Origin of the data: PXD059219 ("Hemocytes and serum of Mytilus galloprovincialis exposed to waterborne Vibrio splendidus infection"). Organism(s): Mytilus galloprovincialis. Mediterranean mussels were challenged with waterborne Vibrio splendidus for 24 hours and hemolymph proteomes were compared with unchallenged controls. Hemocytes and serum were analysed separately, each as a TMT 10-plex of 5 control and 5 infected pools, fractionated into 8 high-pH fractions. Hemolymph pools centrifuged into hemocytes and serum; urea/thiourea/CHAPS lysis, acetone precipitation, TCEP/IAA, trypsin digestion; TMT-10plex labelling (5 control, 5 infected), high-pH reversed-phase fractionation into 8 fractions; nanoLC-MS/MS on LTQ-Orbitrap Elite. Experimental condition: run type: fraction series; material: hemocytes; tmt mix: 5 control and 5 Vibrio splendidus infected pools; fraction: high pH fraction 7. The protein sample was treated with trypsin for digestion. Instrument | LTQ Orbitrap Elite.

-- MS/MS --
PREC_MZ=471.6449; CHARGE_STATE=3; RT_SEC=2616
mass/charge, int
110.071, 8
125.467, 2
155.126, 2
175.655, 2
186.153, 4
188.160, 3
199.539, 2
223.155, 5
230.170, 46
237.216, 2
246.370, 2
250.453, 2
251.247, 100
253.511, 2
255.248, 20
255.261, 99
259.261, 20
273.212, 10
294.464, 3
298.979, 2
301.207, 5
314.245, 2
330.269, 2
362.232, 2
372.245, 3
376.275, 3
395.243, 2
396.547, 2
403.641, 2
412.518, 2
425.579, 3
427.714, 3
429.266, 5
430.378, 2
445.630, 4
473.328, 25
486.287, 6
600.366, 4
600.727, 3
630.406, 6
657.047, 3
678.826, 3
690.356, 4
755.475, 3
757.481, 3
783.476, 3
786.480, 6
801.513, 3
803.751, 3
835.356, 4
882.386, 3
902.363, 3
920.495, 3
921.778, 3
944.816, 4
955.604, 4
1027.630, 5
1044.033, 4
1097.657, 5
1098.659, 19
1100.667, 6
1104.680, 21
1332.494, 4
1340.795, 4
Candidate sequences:
1. (tmt)-AAGGPK(tmt)PK(tmt) - 90%
Chemical formula: C56[13C]12H116N13[15N]3O15 | Backbone bonds with an ion: 6 of 7 | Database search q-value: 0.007 | Source protein: T-complex protein 1 subunit theta (MGAL_10B079740, A0A8B6CDY5) | Protein's organism: Mytilus galloprovincialis
Labelled peaks:
- 376.28: y1
- 473.33: y2
- 301.21: b1
- 372.25: b2
- 429.27: b3
- 486.29: b4
- 273.21: a1
- 230.17: intact tag